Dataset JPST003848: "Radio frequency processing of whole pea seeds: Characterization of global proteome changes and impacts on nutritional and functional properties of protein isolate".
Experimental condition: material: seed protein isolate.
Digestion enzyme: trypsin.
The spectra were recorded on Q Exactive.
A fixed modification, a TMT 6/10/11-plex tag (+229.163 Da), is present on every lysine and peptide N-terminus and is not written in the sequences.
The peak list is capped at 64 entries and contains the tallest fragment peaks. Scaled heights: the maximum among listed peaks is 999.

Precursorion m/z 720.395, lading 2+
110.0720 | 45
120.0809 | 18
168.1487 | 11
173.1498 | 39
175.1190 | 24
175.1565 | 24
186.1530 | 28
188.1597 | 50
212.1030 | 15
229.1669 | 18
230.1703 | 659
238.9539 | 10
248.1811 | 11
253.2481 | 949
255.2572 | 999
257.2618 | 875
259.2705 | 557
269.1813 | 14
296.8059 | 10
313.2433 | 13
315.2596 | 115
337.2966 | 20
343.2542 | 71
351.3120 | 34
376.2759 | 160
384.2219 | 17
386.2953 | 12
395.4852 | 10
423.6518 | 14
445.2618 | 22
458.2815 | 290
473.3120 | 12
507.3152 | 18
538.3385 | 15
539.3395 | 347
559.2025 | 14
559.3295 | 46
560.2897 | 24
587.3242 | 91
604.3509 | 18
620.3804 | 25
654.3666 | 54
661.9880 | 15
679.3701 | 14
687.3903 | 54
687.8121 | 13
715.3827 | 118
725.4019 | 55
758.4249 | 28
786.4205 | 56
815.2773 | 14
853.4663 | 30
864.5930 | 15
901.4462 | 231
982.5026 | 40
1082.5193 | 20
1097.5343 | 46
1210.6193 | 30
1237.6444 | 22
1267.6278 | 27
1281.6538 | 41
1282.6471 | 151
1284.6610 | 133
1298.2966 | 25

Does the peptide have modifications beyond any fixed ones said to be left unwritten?
No modification to report.

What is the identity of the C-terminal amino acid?
That is lysine (K).

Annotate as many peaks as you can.
376.2759 [y1 +K]; 539.3395 [y2 +Y]; 654.3666 [y3 +D]; 725.4019 [y4 +A]; 853.4663 [y5 +Q]; 982.5026 [y6 +E]; 1097.5343 [y7 +D]; 343.2542 [b1 +I]; 458.2815 [b2 +D]; 587.3242 [b3 +E]; 715.3827 [b4 +Q]; 786.4205 [b5 +A]; 901.4462 [b6 +D]; 315.2596 [a1]; 559.3295 [a3]; 687.3903 [a4]; 758.4249 [a5]; 230.1703 [whole tag]

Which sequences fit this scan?
IDEQADYK [very high]

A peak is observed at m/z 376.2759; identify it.
m/z 376.2759 is assigned as y1, that is, the last residue (K), charge 1+.

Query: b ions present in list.
b1, b2, b3, b4, b5 and b6.

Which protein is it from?
Subtilisin-like protease SBT1.3 (KIW84_065493, A0A9D5AAG4, Pisum sativum), residues 217 to 224 (not unique: other genes encoding it, 4).

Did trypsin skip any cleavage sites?
Missed cleavages: none.